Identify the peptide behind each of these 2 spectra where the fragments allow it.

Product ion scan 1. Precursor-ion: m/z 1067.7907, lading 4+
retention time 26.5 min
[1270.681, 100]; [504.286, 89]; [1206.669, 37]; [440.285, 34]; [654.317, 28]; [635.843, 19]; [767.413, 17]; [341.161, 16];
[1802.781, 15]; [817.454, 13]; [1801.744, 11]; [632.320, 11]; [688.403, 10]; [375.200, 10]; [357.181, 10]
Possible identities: {"GTLTDGTVFDSSYDRGEPIEFQLNQLIPGWIEAIPM[Oxidation]LK selected as M+1": "55%"}
Fragment matches:
m/z 341.161: PGW internal
m/z 440.285: y4-CH4SO
m/z 504.286: y4
m/z 635.843: y11++
m/z 654.317: PGWIEA internal
m/z 688.403: y6
m/z 817.454: y7
m/z 1270.681: y11

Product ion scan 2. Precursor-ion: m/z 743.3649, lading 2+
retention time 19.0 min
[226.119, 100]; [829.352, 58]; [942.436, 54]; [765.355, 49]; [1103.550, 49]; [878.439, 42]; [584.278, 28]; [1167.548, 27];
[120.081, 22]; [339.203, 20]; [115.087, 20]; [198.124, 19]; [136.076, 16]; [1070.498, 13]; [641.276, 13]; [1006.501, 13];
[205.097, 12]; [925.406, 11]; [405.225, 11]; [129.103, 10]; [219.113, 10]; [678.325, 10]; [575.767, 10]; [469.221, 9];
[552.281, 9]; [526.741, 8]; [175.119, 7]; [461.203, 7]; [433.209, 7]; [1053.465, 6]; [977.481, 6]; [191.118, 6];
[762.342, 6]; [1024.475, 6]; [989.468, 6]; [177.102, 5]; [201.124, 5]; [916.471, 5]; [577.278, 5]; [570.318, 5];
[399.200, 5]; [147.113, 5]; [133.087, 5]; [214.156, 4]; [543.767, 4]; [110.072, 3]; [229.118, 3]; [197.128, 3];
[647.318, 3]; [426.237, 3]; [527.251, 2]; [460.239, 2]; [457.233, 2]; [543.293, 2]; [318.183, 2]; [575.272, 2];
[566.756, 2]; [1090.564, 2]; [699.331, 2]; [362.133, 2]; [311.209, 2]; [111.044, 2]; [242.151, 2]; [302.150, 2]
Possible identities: {"FGIPQISTGDM[Oxidation]FR selected as M+1": "99%"}
Fragment matches:
m/z 120.081: F immonium
m/z 175.119: y1
m/z 177.102: a2
m/z 205.097: b2
m/z 318.183: b3
m/z 339.203: IPQ internal
m/z 405.225: y3-CH4SO
m/z 426.237: PQIS internal
m/z 469.221: y3
m/z 526.741: y9-H2O++
m/z 543.293: b5
m/z 552.281: y10-CH4SO++
m/z 575.272: y10-H2O++
m/z 575.767: y10-NH3++
m/z 577.278: y5-CH4SO
m/z 584.278: y10++
m/z 641.276: y5
m/z 678.325: y6-CH4SO
m/z 765.355: y7-CH4SO
m/z 829.352: y7
m/z 878.439: y8-CH4SO
m/z 925.406: y8-NH3
m/z 942.436: y8
m/z 1006.501: y9-CH4SO
m/z 1053.465: y9-NH3
m/z 1070.498: y9
m/z 1103.550: y10-CH4SO
m/z 1167.548: y10

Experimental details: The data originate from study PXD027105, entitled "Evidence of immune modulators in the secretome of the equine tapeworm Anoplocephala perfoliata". Experimental condition: organism: Anoplocephala perfoliata; material: excretory-secretory products (culture supernatant of adult worms); medium: supplemented DMEM; time: 5 h in vitro maintenance. The protease used was trypsin. Acquisition was done on Q Exactive HF.